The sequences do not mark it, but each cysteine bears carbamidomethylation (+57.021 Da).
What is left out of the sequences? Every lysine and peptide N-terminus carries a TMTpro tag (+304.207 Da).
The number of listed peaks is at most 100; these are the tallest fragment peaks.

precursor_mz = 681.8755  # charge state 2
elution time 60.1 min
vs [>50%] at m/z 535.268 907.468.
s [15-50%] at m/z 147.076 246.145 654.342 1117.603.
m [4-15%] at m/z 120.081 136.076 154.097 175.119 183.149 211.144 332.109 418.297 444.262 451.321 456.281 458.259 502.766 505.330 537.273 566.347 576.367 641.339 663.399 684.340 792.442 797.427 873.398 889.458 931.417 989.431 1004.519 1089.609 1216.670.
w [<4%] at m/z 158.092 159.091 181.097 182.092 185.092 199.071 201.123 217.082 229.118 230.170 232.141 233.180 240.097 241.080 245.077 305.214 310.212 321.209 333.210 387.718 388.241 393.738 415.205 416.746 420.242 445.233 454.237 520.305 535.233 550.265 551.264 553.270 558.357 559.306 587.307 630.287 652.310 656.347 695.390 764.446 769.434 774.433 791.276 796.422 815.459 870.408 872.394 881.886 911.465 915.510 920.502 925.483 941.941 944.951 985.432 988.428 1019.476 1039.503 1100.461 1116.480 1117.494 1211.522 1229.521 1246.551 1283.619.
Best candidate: LSASEDPLVQ
Posterior probability: 99%
Modifications: only the fixed ones
Elemental formula: C53[13C]7H100N12[15N]2O21
Calculated monoisotopic mass: 1361.7363 Da
Precursor error: +0.1 ppm
Termini: one end was not made by the enzyme
Residues the ladder does not order: none
Ions assigned: y(1) +Q = 147.076; y(2) +V = 246.145; y(4) +PL = 456.281; b(1) +L = 418.297; b(2) +S = 505.330; b(3) +A = 576.367; b(4) +S = 663.399; b(5) +E = 792.442; b(6) +D = 907.468; b(7) +P = 1004.519; b(8) +L = 1117.603; b(9) +V = 1216.670; y(2)-NH3 = 229.118; b(3)-H2O = 558.357; b(5)-H2O = 774.433; b(6)-H2O = 889.458; a(5) = 764.446; a(8) = 1089.609; internal-PLV = 310.212; internal-SED = 332.109; tag ion = 305.214

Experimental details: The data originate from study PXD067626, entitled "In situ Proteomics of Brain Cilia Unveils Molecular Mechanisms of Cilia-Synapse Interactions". The specimen is from Mus musculus. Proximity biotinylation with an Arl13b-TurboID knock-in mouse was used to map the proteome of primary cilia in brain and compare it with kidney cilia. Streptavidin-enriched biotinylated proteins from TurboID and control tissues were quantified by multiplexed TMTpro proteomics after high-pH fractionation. Recorded for this sample: extract: streptavidin-enriched biotinylated proteins; fraction: fraction 2. Digestion protease: trypsin. Method used for fragmentation: HCD.